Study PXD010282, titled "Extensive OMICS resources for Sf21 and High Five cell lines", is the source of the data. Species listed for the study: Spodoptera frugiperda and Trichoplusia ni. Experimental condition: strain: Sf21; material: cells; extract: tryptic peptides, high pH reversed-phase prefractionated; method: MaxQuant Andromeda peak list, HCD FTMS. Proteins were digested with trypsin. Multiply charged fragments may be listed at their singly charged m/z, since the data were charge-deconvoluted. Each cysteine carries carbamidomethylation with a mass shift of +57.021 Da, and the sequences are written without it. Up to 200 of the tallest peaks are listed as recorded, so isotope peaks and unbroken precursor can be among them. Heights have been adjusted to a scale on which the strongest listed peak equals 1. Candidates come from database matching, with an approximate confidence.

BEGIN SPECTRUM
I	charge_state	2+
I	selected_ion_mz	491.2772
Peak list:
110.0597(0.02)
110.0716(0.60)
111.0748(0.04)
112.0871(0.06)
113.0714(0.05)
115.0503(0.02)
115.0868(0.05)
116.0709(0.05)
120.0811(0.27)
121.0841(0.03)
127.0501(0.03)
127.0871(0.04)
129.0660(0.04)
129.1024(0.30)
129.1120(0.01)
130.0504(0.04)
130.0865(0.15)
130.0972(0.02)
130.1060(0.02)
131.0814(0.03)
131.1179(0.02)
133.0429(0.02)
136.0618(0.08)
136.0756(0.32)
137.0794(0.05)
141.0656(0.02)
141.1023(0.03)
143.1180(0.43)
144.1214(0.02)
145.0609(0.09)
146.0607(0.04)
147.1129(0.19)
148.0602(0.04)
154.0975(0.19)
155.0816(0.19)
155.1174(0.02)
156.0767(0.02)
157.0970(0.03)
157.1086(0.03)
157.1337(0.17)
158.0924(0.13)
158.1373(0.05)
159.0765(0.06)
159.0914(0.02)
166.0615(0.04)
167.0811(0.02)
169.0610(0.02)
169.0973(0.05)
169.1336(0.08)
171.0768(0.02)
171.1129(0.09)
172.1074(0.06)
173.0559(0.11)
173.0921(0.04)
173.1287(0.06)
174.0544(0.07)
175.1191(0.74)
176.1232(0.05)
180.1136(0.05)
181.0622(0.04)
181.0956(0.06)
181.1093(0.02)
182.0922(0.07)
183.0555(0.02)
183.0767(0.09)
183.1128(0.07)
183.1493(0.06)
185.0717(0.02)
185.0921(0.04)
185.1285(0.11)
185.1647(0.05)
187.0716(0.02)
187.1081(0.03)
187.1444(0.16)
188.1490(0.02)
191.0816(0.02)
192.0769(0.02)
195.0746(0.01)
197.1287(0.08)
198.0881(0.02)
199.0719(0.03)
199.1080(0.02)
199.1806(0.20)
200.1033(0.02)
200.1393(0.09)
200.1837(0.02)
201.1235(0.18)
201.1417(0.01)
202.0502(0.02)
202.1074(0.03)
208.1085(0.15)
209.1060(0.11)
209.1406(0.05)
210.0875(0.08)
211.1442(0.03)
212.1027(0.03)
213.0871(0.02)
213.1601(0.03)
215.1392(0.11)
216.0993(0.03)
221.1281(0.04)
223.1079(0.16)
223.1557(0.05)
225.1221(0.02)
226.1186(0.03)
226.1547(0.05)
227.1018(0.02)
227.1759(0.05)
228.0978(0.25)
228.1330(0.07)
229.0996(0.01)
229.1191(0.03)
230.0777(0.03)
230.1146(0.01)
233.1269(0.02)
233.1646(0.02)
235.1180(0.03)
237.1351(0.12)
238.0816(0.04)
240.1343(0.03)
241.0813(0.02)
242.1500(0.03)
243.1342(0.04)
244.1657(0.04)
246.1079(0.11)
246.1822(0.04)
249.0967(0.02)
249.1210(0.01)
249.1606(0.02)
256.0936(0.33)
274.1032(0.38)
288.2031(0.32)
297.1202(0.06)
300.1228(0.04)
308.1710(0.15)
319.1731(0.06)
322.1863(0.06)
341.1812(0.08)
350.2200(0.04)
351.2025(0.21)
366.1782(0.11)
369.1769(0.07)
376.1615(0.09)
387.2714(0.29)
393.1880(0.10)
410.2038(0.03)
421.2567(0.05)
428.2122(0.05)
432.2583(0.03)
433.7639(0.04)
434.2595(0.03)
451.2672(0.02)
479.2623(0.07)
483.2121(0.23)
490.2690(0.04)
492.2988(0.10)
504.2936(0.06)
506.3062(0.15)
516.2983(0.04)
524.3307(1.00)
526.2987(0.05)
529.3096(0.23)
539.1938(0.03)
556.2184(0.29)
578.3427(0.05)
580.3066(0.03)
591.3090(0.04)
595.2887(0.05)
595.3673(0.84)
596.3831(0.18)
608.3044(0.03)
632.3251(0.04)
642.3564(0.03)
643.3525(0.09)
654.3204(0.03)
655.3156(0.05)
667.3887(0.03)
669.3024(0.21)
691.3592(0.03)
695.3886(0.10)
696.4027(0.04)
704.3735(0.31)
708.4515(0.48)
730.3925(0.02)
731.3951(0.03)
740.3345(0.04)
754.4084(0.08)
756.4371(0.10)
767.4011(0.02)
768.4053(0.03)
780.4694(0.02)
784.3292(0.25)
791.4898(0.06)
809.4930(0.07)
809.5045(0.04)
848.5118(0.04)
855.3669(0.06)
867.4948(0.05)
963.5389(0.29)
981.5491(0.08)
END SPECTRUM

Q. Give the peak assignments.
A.
ion	m/z
y4	524.3307
y5	595.3673
y1	175.1191
imm(H)	110.0716
y6	708.4515
b3	274.1032
b3-H2O	256.0936
y2	288.2031
y3	387.2714
internal-AHV	308.1710
y1-NH3	158.0924
b2	173.0559
a3	246.1079
a2	145.0609
precursor	981.5491
b4-H2O	369.1769
y7-H2O	791.4898
internal-LAH	322.1863
imm(R-NH3)	112.0871
internal-LAHV	421.2567
b6	595.2887
y1 isotope	176.1232
y5-NH3	578.3427
y7	809.5045
y8 2+	433.7639
imm(H) isotope	111.0748
internal-HVL	350.2200
y8-H2O	848.5118
y1-H2O	157.1086
imm(R)	129.1120

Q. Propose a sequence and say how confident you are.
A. DGTLAHVLR
Estimated confidence: 0.99
Could also be: none

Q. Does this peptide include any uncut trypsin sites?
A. There are none.

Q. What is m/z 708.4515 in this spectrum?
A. The peak at m/z 708.4515 is assigned to y6, which represents the last 6 residues (LAHVLR), charge 1+.

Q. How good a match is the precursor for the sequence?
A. The mass error is -0.5 ppm, as the calculated m/z is 491.2774.